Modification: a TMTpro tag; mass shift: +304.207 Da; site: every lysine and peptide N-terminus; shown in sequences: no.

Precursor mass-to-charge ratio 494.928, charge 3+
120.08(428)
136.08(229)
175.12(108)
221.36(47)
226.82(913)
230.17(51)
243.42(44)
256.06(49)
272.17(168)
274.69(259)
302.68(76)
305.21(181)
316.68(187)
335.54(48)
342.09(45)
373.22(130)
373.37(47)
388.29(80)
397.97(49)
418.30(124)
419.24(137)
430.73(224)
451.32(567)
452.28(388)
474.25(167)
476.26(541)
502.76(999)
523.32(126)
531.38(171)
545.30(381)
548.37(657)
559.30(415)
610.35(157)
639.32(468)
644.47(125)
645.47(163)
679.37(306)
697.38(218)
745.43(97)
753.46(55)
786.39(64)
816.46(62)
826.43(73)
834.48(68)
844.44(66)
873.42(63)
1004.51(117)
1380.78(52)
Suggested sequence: FASSFYGPFR
Reliability: confident, 99%
Chemical formula: C66[13C]7H100N14[15N]2O17 | Monoisotopic mass: 1481.7628 Da | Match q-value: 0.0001 | Measured neutral mass: 1481.762 Da | Order taken from the database: P8-F9
Peaks accounted for:
- y4, 476.26
- y5, 639.32
- imm(F), 120.08
- b1, 452.28
- b4-H2O, 679.37
- imm(Y), 136.08
- b4, 697.38
- cleaved tag, 305.21
- b3, 610.35
- y3, 419.24
- b2, 523.32
- y1, 175.12
- b5-H2O, 826.43
- b5, 844.44
- y6, 786.39
- y7, 873.42
- a5, 816.46

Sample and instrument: Proteins were subjected to digestion with trypsin. Source instrument: Orbitrap Fusion Lumos.